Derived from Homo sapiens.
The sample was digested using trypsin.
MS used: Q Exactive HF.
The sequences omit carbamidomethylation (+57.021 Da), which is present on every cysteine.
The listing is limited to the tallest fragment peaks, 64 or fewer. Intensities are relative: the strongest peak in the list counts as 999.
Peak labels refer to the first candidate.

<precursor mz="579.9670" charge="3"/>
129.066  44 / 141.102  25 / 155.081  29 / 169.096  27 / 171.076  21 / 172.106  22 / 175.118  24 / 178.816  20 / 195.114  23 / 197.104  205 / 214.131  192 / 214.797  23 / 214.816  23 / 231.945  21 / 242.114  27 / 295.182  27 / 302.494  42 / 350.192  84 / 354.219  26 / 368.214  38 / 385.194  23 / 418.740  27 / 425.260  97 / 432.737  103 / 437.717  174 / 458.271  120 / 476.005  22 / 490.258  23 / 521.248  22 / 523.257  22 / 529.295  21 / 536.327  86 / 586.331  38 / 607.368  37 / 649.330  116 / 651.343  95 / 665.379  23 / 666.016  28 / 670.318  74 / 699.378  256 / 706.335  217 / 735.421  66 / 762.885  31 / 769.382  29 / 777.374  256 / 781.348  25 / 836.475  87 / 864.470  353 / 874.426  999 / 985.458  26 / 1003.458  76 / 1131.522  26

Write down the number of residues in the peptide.
Length: 17 residues.

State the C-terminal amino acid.
Serine [S].

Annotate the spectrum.
internal AG at 129.07, internal PA-CO at 141.10, internal PA at 169.10, internal PP at 195.11, b2-NH3 at 197.10, b2 at 214.13, b6-H2O²⁺ at 295.18, b8²⁺ at 368.21, b9²⁺ at 432.74, y8²⁺ at 437.72, y4 at 490.26, b5 at 536.33, b6 at 607.37, internal PASERE at 670.32, y6 at 706.34, b8 at 735.42, y15²⁺ at 762.89, y7 at 777.37, a9 at 836.48, b9 at 864.47, y8 at 874.43, y9-H2O at 985.46, y9 at 1003.46, y11 at 1131.52

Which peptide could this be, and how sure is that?
GRPPKAGAEPASEREVS
Reliability: secure

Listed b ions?
b2, b5, b6, b8 and b9.

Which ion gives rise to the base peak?
Assignment for m/z 874.426: y8, i.e. the last 8 residues (PASEREVS), charge 1+.